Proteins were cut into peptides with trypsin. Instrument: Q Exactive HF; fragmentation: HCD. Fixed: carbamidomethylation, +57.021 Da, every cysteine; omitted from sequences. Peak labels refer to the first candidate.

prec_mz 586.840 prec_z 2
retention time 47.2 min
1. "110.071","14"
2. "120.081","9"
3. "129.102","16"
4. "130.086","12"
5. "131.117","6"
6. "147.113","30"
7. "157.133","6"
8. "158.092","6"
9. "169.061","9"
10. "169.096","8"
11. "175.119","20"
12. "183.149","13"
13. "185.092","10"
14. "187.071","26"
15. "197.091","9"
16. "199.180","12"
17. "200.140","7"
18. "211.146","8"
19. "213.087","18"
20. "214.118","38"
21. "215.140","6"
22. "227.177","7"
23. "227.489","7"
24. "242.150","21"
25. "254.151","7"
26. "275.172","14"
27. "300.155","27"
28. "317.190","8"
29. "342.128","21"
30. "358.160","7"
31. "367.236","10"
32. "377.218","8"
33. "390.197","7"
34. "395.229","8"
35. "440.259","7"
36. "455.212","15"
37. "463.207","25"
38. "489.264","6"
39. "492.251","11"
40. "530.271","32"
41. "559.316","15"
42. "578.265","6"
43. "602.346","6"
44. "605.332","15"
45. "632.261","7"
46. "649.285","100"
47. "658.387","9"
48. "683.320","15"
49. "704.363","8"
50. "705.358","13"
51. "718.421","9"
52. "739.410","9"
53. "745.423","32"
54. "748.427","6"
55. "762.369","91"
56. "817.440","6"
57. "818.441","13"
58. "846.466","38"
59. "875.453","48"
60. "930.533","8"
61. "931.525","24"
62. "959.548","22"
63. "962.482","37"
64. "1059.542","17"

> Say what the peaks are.
175.119 y1 +R; 317.190 y3 +AA; 559.316 y5 +LE; 658.387 y6 +V; 745.423 y7 +S; 846.466 y8 +T; 959.548 y9 +L; 214.118 b2 +VN; 158.092 y1-NH3; 197.091 b2-NH3

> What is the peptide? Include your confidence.
VNLTSVLEAAR
Reliability: 0.90
Apparently also in the isolation window: EGLLLWCQR (2+), giving 187.071 b2; 300.155 b3; 463.207 y3; 649.285 y4; 762.369 y5; 875.453 y6